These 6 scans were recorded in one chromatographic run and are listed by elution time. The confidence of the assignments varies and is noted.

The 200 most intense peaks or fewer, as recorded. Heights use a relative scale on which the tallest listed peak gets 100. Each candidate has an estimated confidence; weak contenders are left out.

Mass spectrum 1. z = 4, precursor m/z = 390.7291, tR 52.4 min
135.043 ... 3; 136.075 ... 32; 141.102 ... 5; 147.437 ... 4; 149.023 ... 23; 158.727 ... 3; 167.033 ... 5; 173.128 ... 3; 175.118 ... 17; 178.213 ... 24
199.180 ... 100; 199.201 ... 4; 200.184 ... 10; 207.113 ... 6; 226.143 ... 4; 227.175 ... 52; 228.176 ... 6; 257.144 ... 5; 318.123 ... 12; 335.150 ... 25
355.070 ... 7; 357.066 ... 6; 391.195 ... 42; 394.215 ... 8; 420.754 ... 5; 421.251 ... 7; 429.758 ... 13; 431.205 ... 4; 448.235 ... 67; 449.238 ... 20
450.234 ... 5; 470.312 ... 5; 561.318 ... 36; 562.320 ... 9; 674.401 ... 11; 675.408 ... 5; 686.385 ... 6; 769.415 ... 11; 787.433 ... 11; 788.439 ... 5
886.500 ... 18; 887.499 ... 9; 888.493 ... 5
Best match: KVK[GG]TDTVLILC[Carbamidomethyl]R (moderate, 70%); else K[GG]VKTDTVLILC[Carbamidomethyl]R (very weak, 25%)
These differ only in where the modification sits.
Protein: Calcyclin-binding protein (CACYBP, Q9HB71); Position in protein: 144-155; Protein's organism: Homo sapiens
Peak assignments (best match):
y_1 175.118
internal LI-CO 199.180
internal LI-CO+i 200.184
internal LI 227.175
internal LI+i 228.176
y_2-NH3 318.123
y_2 335.150
b_6^2 394.215
y_3-NH3 431.205
y_3 448.235
y_3+i 449.238
b_3 470.312
y_4 561.318
y_4+i 562.320
y_5 674.401
y_5+i 675.408
b_5 686.385
b_6-H2O 769.415
b_6 787.433
b_6+i 788.439
b_7 886.500
b_7+i 887.499

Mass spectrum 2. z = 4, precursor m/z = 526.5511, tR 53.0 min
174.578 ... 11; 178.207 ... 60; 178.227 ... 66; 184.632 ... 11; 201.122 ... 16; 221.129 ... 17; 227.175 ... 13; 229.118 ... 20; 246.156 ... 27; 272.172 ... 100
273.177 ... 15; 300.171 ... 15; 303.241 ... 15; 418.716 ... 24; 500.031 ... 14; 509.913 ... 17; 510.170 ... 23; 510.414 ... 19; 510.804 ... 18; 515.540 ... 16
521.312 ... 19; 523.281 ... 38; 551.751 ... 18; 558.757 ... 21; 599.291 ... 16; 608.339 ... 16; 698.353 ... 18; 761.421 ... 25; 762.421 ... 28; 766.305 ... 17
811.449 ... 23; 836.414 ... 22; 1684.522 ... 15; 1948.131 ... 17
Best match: K[GG]IFVGTKGIPHLVTHDAR (moderate, 65%); else KIFVGTK[GG]GIPHLVTHDAR (very weak, 25%)
These differ only in where the modification sits.
Protein: Small ribosomal subunit protein eS4, X isoform (RPS4X, P62701); Position in protein: 128-145; Protein's organism: Homo sapiens
Peak assignments (best match):
y_2 246.156
b_9-NH3^2 521.312
y_9^2 523.281
y_5 599.291
y_11^2 608.339
y_6 698.353
y_7 811.449

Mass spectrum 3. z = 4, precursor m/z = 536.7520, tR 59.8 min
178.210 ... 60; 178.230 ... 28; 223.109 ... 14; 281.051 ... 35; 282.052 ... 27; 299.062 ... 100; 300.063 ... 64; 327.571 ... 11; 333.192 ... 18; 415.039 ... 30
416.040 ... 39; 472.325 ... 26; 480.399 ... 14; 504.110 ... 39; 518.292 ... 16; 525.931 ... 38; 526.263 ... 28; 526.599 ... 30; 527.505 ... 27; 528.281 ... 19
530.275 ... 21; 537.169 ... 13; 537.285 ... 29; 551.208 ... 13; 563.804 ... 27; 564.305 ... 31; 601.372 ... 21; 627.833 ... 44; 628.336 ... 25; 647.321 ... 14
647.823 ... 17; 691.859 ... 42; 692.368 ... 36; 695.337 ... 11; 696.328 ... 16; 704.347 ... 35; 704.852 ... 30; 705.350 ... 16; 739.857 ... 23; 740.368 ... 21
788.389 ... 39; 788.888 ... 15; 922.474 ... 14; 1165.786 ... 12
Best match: YSSSGSPANSFHFK[GG]EAWK (strong, 90%)
Modifications: a diglycine remnant of ubiquitin on K14; Elemental formula: C97H134N26O30; Intensity explained: 31%; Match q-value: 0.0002; Protein: Eukaryotic elongation factor 2 kinase (EEF2K, O00418); Position in protein: 69-86; Protein's organism: Homo sapiens
Peak assignments:
a_2 223.109
y_2 333.192
y_12^3 525.931
y_12^3+i 526.263
y_12^3+2i 526.599
y_7^2 530.275
b_6-H2O 551.208
y_9^2 647.321
y_9^2+i 647.823
y_10-H2O^2 695.337
y_10^2 704.347
y_10^2+i 704.852
y_10^2+2i 705.350
y_11^2 739.857
y_12^2 788.389
y_12^2+i 788.888
y_6 922.474

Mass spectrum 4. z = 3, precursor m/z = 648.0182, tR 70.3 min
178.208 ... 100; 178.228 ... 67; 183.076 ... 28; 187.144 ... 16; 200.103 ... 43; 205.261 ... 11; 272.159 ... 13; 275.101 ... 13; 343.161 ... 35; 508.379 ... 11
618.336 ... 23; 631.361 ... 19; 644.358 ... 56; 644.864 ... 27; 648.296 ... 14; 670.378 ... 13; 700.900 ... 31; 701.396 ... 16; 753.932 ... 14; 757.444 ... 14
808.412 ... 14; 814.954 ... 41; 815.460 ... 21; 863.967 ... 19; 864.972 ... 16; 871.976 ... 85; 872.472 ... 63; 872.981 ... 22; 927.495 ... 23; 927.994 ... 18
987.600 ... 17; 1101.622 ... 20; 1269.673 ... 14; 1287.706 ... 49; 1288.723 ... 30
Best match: AQNDLIWNIKDELK[GG]K (weak, 55%); else AQNDLIWNIK[GG]DELKK (very weak, 35%); else AQNDLIWNIKDELKK[GG] (very weak, 10%)
These differ only in where the modification sits.
Protein: Poly [ADP-ribose] polymerase 1 (PARP1, P09874); Position in protein: 240-254; Protein's organism: Homo sapiens
Peak assignments (best match):
b_2-NH3 183.076
b_2 200.103
internal NDL 343.161
y_9^2 644.358
y_9^2+i 644.864
y_10^2 700.900
y_10^2+i 701.396
y_11^2 757.444
y_12^2 814.954
y_12^2+i 815.460
y_13^2 871.976
y_13^2+i 872.472
y_13^2+2i 872.981
y_14-NH3^2 927.495
y_14-NH3^2+i 927.994
y_8 1101.622
y_9 1287.706

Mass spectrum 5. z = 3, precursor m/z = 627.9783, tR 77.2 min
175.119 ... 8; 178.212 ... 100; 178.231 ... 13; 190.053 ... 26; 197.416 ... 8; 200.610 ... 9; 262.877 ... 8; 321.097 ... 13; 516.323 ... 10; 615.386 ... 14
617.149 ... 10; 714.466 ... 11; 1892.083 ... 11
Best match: [Acetyl]-M[Oxidation]MLGTEGGEGFVVK[GG]VR (moderate, 70%); else [Acetyl]-MM[Oxidation]LGTEGGEGFVVK[GG]VR (very weak, 15%)
These differ only in where the modification sits.
Protein: Heterogeneous nuclear ribonucleoprotein H (HNRNPH1, P31943); Position in protein: 1-16; Protein's organism: Homo sapiens
Peak assignments (best match):
y_1 175.119
b_1 190.053
b_2 321.097
y_3 516.323
y_4 615.386
y_5 714.466

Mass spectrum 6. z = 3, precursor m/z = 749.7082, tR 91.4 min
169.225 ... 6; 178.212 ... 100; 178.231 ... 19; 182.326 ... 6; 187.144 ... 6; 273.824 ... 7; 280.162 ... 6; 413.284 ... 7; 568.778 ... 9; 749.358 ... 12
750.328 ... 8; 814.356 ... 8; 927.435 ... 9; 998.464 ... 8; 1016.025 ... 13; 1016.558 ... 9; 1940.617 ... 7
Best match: QNEQMHALLAIALTM[Oxidation]YPMR (very weak, 30%); else QNEQMHALLAIALTMYPM[Oxidation]R (very weak, 30%)
These differ only in where the modification sits.
Peak assignments (best match):
b_10^2 568.778
y_6 814.356
y_7 927.435
y_8 998.464

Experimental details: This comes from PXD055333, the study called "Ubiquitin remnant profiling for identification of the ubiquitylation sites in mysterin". The sample material stems from Homo sapiens. The sample: strain: HEK293T; material: cells; extract: K-ε-GG ubiquitin remnant peptide enrichment. Enzyme used for proteolysis: trypsin. Spectra were recorded on Orbitrap Fusion Lumos using HCD fragmentation.